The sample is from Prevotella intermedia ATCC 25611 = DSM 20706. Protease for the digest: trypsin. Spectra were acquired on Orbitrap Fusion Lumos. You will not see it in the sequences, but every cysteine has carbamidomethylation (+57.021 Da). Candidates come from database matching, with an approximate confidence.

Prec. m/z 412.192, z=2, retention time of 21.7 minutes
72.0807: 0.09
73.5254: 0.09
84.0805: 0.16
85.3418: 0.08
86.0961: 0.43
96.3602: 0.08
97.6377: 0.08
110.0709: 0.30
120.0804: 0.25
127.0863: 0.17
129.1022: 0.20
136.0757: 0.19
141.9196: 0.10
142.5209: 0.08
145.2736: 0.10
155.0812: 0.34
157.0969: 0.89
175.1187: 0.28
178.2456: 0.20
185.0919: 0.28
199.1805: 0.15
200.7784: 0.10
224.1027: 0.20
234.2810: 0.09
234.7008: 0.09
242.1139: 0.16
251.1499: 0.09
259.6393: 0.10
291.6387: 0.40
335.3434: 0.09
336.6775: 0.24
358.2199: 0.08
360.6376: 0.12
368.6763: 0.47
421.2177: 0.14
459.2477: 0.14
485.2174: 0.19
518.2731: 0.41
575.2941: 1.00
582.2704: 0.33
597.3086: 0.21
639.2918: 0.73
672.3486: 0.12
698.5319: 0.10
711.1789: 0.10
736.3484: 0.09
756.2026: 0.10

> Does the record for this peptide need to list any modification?
The answer is yes: oxidation on M6.

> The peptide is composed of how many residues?
Residues: 7.

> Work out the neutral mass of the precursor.
822.369 Da, where the mass equals 2 times (m/z − 1.00728).

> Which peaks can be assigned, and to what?
  127.0863 internal PG-CO
  136.0757 imm. Y
  155.0812 internal PG
  157.0969 a2
  175.1187 y1
  185.0919 b2
  224.1027 b3-H2O
  242.1139 b3
  259.6393 y4-CH4SO^2
  291.6387 y4^2
  336.6775 y6-CH4SO^2
  368.6763 y6^2
  421.2177 y3-CH4SO
  485.2174 y3
  518.2731 y4-CH4SO
  575.2941 y5-CH4SO
  582.2704 y4
  639.2918 y5
  672.3486 y6-CH4SO
  736.3484 y6

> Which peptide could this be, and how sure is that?
1. SPGPYM[Oxidation]R [99%]

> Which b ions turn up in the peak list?
b2 and b3.

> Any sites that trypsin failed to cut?
Zero.

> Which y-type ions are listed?
y1, y3, y4, y5 and y6.